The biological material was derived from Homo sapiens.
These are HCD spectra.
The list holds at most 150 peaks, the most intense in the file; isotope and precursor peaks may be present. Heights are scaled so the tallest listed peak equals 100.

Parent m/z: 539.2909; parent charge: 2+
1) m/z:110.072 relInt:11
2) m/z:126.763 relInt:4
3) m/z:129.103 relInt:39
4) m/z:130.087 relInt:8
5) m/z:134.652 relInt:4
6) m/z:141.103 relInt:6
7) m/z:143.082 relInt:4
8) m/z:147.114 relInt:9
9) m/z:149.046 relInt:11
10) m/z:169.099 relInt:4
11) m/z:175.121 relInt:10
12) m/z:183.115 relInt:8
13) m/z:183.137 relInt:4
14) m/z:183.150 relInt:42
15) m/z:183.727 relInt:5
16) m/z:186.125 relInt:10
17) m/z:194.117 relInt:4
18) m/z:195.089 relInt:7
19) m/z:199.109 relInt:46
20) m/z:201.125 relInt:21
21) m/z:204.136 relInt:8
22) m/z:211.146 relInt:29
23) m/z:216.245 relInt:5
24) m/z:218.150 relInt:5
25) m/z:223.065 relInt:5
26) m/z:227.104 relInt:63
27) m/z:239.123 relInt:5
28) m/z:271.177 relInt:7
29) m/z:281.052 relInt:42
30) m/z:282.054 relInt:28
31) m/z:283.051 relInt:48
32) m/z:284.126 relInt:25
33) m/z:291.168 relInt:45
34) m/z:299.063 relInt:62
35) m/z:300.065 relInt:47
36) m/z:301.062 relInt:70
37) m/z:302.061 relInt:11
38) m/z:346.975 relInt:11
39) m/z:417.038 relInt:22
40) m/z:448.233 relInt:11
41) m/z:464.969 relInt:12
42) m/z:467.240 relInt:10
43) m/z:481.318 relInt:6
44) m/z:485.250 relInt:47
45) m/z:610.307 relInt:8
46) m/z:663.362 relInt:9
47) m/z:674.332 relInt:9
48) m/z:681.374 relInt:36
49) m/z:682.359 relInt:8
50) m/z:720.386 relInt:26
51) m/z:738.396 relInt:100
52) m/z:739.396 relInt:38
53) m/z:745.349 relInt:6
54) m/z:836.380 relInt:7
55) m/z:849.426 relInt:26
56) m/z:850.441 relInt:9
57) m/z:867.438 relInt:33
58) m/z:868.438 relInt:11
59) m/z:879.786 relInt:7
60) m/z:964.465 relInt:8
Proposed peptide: LPEGPVGHSGK
How sure: 99%
PTMs: none
Elemental formula: C47H76N14O15
Theoretical neutral mass: 1076.5615 Da
Mass error: +5.4 ppm
Explained intensity: 46%
Taxon: Homo sapiens
Precursor neutral mass: 1076.567 Da
Assignments: Imm-H = 110.072 | y1-H2O = 129.103 | y1-NH3 = 130.087 | y1 = 147.114 | a2 = 183.150 | y2-H2O = 186.125 | y2 = 204.136 | b2 = 211.146 | internal-PEG = 284.126 | y3 = 291.168 | y5-H2O = 467.240 | y5 = 485.250 | y7-H2O = 663.362 | y7 = 681.374 | y8-H2O = 720.386 | y8 = 738.396 | y8 iso1 = 739.396 | y9-H2O = 849.426 | y9 = 867.438 | y9 iso1 = 868.438